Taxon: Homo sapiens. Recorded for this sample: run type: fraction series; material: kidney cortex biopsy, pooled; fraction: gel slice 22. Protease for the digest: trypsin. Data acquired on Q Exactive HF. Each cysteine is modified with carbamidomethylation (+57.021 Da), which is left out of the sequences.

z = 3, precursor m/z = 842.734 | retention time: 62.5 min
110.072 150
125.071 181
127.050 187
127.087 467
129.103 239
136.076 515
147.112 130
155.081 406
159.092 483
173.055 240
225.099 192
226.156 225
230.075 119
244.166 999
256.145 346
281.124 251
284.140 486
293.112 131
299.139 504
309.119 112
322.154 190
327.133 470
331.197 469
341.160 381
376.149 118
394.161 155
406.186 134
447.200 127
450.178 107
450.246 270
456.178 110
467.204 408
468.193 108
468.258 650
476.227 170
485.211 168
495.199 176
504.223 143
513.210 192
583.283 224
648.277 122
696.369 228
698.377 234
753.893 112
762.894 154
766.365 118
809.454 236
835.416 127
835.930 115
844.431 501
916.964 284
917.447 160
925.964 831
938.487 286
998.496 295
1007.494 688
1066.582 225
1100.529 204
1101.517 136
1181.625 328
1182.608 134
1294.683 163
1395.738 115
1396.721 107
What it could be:
1. GDGPWYYYETIDKELIDHSPK: 99%
Mods: none | Calculated mass: 2525.1751 Da | Explained intensity: 83% | Backbone bonds with an ion: 19 of 20 | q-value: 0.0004 | Source protein: NADH dehydrogenase [ubiquinone] 1 beta subcomplex subunit 5, mitochondrial (NDUFB5, O43674) | Protein positions: 164-184 | Protein's organism: Homo sapiens | Observed mass: 2525.180 Da
Interpreted peaks: 110.072 = Imm-H | 127.087 = int GP-CO | 129.103 = y1-H2O | 136.076 = Imm-Y | 147.112 = y1 | 155.081 = int GP | 159.092 = Imm-W | 173.055 = b2 | 225.099 = int HS | 226.156 = y2-H2O | 230.075 = b3 | 244.166 = y2 | 256.145 = int PW-CO | 284.140 = int PW | 293.112 = int YE | 309.119 = b4-H2O | 327.133 = b4 | 331.197 = y3 | 341.160 = int GPW | 376.149 = int YET-H2O | 394.161 = int YET | 447.200 = int PWY | 450.246 = y4-H2O | 456.178 = int YYE | 468.258 = y4 | 485.211 = a5 | 495.199 = b5-H2O | 504.223 = int GPWY | 513.210 = b5 | 583.283 = y5 | 696.369 = y6 | 698.377 = y12++ | 753.893 = y13-H2O++ | 762.894 = y13++ | 809.454 = y7 | 835.416 = y14-H2O++ | 835.930 = y14-NH3++ | 844.431 = y14++ | 916.964 = y15-H2O++ | 917.447 = y15-NH3++ | 925.964 = y15++ | 938.487 = y8 | 998.496 = y16-H2O++ | 1007.494 = y16++ | 1066.582 = y9 | 1100.529 = y17++ | 1181.625 = y10 | 1294.683 = y11 | 1395.738 = y12